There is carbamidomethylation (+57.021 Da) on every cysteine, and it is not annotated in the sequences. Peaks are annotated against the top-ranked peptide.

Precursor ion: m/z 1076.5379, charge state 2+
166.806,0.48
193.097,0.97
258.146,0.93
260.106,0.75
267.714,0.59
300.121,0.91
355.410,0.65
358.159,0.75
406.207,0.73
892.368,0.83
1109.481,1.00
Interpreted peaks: b9 1109.481, y2-NH3 258.146, b3 358.159, y3 406.207
First choice: DLEALEDHWPSQVLIMQK
Posterior probability: 0.60
Measured neutral mass: 2151.061 Da

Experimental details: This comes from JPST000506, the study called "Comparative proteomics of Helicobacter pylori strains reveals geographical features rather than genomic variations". Conditions of this sample: organism: Helicobacter pylori. Digestion enzyme: trypsin.